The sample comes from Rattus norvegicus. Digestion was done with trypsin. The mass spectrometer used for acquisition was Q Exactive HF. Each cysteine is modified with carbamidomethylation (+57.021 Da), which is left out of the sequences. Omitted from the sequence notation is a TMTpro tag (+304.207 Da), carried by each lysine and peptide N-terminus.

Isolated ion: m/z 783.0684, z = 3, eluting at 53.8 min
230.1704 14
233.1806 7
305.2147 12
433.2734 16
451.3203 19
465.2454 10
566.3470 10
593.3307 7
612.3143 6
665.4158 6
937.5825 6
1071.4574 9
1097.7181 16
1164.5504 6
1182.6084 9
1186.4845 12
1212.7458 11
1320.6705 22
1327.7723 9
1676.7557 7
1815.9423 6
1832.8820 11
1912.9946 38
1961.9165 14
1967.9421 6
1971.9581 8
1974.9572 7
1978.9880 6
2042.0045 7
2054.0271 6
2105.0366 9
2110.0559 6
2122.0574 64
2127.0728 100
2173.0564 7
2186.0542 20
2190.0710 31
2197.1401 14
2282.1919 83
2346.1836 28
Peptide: CFCM(+15.99)TDDKVDK
Confidence: 85%
Modifications: oxidation on M4 | Chemical formula: C81[13C]21H166N18[15N]6O31S3 | Error: -0.3 ppm | Explained intensity: 19% | Bond coverage: 8 of 10 | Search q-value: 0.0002 | Stretches of unproven order: C3-T5
Fragment assignments: 451.3203 [y1], 1097.7181 [y4], 1186.4845 [b7-CH4SO], 305.2147 [intact tag], 1832.8820 [b10-CH4SO], 1212.7458 [y5], 465.2454 [b1], 566.3470 [y2], 1327.7723 [y6], 1071.4574 [b6-CH4SO], 665.4158 [y3], 612.3143 [b2]